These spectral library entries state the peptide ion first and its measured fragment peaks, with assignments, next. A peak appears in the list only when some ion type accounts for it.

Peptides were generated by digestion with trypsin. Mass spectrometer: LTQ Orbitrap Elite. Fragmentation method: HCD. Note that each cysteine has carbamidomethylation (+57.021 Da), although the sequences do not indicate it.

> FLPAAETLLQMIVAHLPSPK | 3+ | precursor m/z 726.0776
101.07; 120 imm Q / 104.05; 150 imm M / 110.07; 131 imm H / 120.08; 999 imm F / 141.10; 330 internal PA-CO / 169.10; 444 internal PA /
233.17; 874 a_2+ / 240.13; 335 internal PAA / 242.15; 90 internal LQ / 244.17; 380 y_2+ / 261.16; 203 b_2+ / 302.14; 87 internal AET /
331.20; 92 y_3+ / 369.18; 299 internal PAAE / 410.24; 112 y_4-H2O+ / 421.25; 100 internal IVAH / 428.25; 514 y_4+ / 470.23; 195 internal PAAET /
541.33; 191 y_5+ / 583.31; 319 internal PAAETL / 678.39; 240 y_6+ / 749.43; 273 y_7+ / 848.50; 444 y_8+ / 958.55; 107 y_18++ /
961.59; 303 y_9+ / 1092.62; 321 y_10+ / 1203.66; 115 y_11-NH3+ / 1220.68; 387 y_11+ / 1333.77; 219 y_12+
Probability correct: 0.99

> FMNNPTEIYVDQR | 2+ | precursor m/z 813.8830
104.05; 55 imm M / 120.08; 244 imm F / 136.08; 51 imm Y / 175.12; 125 y_1+ / 201.10; 89 internal NN-CO / 229.09; 72 internal NN /
246.09; 72 internal MN / 251.12; 396 a_2+ / 279.12; 144 b_2+ / 303.18; 577 y_2+ / 328.15; 52 internal PTE / 393.16; 108 b_3+ /
418.21; 106 y_3+ / 441.23; 33 internal PTEI / 490.17; 53 b_4-NH3+ / 507.20; 48 b_4+ / 517.27; 100 y_4+ / 560.79; 84 y_9++ /
680.34; 335 y_5+ / 793.42; 274 y_6+ / 904.46; 64 y_7-H2O+ / 922.46; 227 y_7+ / 1023.51; 209 y_8+ / 1102.56; 57 y_9-H2O+ /
1120.56; 999 y_9+ / 1217.58; 37 y_10-NH3+ / 1234.60; 141 y_10+ / 1348.64; 146 y_11+
Probability correct: 0.99

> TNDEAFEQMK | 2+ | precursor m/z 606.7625
102.05; 263 imm E / 104.05; 273 imm M / 120.08; 477 imm F / 129.10; 639 y_1-H2O+ / 130.09; 261 y_1-NH3+ / 147.11; 473 y_1+ /
188.10; 202 a_2+ / 199.07; 304 b_2-NH3+ / 201.09; 158 internal EA / 216.10; 576 b_2+ / 230.08; 257 internal ND / 245.08; 210 internal DE /
258.11; 221 internal EQ / 277.12; 171 internal FE / 278.15; 416 y_2+ / 314.10; 338 b_3-NH3+ / 316.11; 257 internal DEA / 331.13; 516 b_3+ /
388.20; 280 y_3-H2O+ / 389.19; 320 y_3-NH3+ / 405.18; 250 internal FEQ / 406.21; 421 y_3+ / 443.14; 159 b_4-NH3+ / 517.24; 183 y_4-H2O+ /
535.25; 473 y_4+ / 682.32; 827 y_5+ / 753.36; 999 y_6+ / 882.40; 356 y_7+ / 997.43; 900 y_8+ / 1111.47; 153 y_9+
Probability correct: 0.99

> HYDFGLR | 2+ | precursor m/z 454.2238
110.07; 999 imm H / 112.09; 19 imm R-NH3 / 120.08; 103 imm F / 136.08; 120 imm Y / 143.12; 23 internal GL-CO / 158.09; 59 y_1-NH3+ /
171.11; 26 internal GL / 175.12; 181 y_1+ / 271.18; 25 y_2-NH3+ / 273.13; 254 a_2+ / 301.13; 128 b_2+ / 320.12; 39 internal DFG /
328.20; 39 y_3-NH3+ / 345.22; 37 y_3+ / 398.15; 41 b_3-H2O+ / 416.15; 23 b_3+ / 475.26; 41 y_4-NH3+ / 492.29; 376 y_4+ /
590.29; 18 y_5-NH3+ / 607.32; 323 y_5+ / 620.24; 33 b_5+ / 733.33; 18 b_6+ / 753.36; 26 y_6-NH3+ / 770.38; 534 y_6+
Probability correct: 0.99